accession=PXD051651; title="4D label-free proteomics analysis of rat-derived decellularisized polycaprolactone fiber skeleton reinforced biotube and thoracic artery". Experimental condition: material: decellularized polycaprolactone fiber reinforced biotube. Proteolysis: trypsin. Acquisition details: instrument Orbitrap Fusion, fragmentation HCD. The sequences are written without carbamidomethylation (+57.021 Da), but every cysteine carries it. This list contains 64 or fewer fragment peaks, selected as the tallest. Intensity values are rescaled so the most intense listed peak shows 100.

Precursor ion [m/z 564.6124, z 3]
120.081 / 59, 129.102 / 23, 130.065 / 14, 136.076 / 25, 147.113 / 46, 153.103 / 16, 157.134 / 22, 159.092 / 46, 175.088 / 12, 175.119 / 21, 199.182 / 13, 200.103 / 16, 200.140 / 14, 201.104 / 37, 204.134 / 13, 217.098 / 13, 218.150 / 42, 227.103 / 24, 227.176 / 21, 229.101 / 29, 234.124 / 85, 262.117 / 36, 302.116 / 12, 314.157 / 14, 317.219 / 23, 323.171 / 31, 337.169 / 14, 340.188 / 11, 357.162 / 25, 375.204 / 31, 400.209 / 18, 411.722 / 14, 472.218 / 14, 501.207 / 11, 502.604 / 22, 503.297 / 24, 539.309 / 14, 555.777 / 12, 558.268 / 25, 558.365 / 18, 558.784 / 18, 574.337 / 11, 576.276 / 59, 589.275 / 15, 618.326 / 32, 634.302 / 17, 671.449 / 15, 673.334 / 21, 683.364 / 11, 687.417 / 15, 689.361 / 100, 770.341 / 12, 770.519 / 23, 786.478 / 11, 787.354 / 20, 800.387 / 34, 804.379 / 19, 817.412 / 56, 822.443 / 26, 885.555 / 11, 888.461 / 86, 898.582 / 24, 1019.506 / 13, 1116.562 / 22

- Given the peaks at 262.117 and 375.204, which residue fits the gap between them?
  The gap equals 113.087 and corresponds to leucine or isoleucine (L/I), which has a residue mass of 113.084.

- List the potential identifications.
  NFINSPMAQADWVAK - 99%

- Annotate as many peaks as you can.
  147.113 (y1) | 218.150 (y2) | 317.219 (y3) | 503.297 (y4) | 618.326 (y5) | 689.361 (y6) | 817.412 (y7) | 888.461 (y8) | 1019.506 (y9) | 1116.562 (y10) | 558.784 (y10^2) | 262.117 (b2) | 375.204 (b3) | 576.276 (b5) | 673.334 (b6) | 804.379 (b7) | 129.102 (y1-18) | 200.140 (y2-18) | 800.387 (y7-17) | 400.209 (y7-18^2) | 472.218 (b4-17) | 558.268 (b5-18) | 787.354 (b7-17) | 234.124 (a2) | 200.103 (int AQ) | 201.104 (int PM-28) | 229.101 (int PM) | 302.116 (int DW) | 501.207 (int QADW) | 120.081 (imm(F)) | 159.092 (imm(W))

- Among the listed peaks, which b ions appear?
  b2, b3, b5, b6 and b7.

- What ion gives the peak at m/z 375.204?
  Ion b3 is the peak at m/z 375.204: the first 3 residues (NFI), charge 1+.

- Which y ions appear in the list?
  y1, y2, y3, y4, y5, y6, y7, y8, y9 and y10.